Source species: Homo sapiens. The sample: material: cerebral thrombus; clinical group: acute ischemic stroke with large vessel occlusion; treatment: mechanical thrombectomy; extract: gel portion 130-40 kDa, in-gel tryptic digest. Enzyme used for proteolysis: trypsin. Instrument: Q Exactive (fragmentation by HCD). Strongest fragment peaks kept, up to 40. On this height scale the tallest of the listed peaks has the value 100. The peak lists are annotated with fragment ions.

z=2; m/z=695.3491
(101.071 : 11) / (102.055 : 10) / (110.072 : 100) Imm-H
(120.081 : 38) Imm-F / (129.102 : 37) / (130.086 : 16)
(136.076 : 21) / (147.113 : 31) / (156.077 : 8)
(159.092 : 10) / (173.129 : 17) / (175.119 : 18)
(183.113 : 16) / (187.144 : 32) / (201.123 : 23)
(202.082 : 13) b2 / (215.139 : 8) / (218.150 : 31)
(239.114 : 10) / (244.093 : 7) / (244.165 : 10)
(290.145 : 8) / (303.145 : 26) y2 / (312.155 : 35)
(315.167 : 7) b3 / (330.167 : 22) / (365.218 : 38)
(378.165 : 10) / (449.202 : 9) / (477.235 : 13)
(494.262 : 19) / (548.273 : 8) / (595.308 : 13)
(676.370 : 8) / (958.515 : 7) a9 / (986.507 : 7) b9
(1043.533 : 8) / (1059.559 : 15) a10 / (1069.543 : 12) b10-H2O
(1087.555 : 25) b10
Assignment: NSLRPSPSFTHF
Probability: 65%
Other contenders: other, 35%
Neutral mass: 1388.684 Da